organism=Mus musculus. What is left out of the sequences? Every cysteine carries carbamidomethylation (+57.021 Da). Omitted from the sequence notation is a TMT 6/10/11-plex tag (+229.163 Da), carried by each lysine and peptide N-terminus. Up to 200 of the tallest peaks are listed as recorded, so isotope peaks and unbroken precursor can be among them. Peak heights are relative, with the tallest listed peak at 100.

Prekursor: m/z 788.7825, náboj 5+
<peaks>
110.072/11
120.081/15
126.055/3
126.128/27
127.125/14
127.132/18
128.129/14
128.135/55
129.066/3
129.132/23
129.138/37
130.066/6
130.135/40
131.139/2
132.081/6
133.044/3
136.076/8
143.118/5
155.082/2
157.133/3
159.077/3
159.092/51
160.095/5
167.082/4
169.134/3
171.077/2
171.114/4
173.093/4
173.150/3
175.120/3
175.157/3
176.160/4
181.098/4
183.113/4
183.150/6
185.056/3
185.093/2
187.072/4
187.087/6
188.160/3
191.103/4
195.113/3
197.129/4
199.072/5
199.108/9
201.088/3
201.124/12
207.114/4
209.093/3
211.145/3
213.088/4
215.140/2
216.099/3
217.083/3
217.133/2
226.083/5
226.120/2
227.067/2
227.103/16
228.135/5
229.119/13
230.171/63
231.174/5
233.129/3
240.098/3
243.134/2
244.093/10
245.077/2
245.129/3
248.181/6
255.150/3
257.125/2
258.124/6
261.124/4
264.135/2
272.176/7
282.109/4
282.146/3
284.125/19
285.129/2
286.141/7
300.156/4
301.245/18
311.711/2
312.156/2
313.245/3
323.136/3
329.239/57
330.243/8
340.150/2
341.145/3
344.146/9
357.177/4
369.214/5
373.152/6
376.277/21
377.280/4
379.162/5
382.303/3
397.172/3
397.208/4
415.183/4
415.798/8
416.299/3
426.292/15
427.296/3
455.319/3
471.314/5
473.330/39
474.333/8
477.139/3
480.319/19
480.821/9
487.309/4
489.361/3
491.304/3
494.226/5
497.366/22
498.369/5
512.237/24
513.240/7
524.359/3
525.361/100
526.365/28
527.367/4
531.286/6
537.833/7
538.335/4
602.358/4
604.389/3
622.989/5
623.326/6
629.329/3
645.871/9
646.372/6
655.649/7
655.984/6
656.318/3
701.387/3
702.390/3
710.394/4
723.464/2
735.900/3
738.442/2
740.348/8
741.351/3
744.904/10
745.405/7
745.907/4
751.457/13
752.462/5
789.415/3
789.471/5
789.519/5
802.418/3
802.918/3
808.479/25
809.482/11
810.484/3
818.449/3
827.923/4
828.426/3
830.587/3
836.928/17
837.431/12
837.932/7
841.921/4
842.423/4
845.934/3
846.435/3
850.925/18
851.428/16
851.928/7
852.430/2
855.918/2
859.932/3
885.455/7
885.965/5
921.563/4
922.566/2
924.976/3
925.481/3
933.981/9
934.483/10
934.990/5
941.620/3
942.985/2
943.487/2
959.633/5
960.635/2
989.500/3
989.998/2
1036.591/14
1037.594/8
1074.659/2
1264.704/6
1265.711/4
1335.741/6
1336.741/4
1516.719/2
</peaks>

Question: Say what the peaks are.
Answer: 126.128 (reporter ion), 127.125 (reporter ion), 127.132 (reporter ion), 128.129 (reporter ion), 128.135 (reporter ion), 129.132 (reporter ion), 129.138 (reporter ion), 130.135 (reporter ion), 131.139 (reporter ion), 143.118 (GL-CO internal), 159.077 (EG-CO internal), 159.092 (imm. W), 160.095 (imm. W iso1), 169.134 (PV-CO internal), 171.114 (GL internal), 187.072 (EG internal), 195.113 (PP internal), 197.129 (PV internal), 199.072 (ES-H2O internal), 199.108 (PE-CO internal), 201.124 (LD-CO internal), 209.093 (PE-H2O internal), 216.099 (NE-CO internal), 217.083 (ES internal), 226.083 (NE-H2O internal), 227.067 (ED-H2O internal), 227.103 (PE internal), 228.135 (IN internal), 229.119 (LD internal), 230.171 (tag ion), 231.174 (tag ion iso1), 244.093 (NE internal), 245.077 (ED internal), 258.124 (AW internal), 282.146 (EGL-H2O internal), 284.125 (PEG internal), 285.129 (PEG internal iso1), 286.141 (GLD internal), 300.156 (EGL internal), 301.245 (a1), 323.136 (NEP-H2O internal), 329.239 (b1), 330.243 (b1 iso1), 341.145 (NEP internal), 344.146 (DLD internal), 357.177 (INE internal), 373.152 (DAW internal), 376.277 (y1), 377.280 (y1 iso1), 397.208 (PEGL internal), 415.183 (EGLD internal), 415.798 (y3++), 416.299 (y3++ iso1), 426.292 (b2), 427.296 (b2 iso1), 455.319 (y2-H2O), 471.314 (y4-H2O++), 473.330 (y2), 474.333 (y2 iso1), 477.139 (PPS[Phospho]D internal), 480.319 (y4++), 480.821 (y4++ iso1), 487.309 (EK internal), 497.366 (a3), 498.369 (a3 iso1), 512.237 (PEGLD internal), 513.240 (PEGLD internal iso1), 525.361 (b3), 526.365 (b3 iso1), 527.367 (b3 iso2), 537.833 (y5++), 538.335 (y5++ iso1), 602.358 (y6++), 645.871 (y7++), 646.372 (y7++ iso1), 701.387 (y8-H2O++), 710.394 (y8++), 723.464 (a5), 744.904 (y9-H3PO4++), 745.405 (y9-H3PO4++ iso1), 745.907 (y9-H3PO4++ iso2), 751.457 (b5), 752.462 (b5 iso1), 802.418 (y10-H3PO4++), 802.918 (y10-H3PO4++ iso1), 808.479 (b6), 809.482 (b6 iso1), 810.484 (b6 iso2), 830.587 (y3), 921.563 (b7), 922.566 (b7 iso1), 941.620 (y4-H2O), 959.633 (y4), 960.635 (y4 iso1), 1036.591 (b8), 1037.594 (b8 iso1), 1074.659 (y5), 1264.704 (b10), 1265.711 (b10 iso1), 1335.741 (b11), 1336.741 (b11 iso1)

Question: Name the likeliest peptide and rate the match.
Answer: VPVPEGLDLDAWINEPPS[Phospho]DS[Phospho]ESEDEKPK
Est. probability: 95%

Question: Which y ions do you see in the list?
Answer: y1, y2, y3, y4, y5, y6, y7 and y8.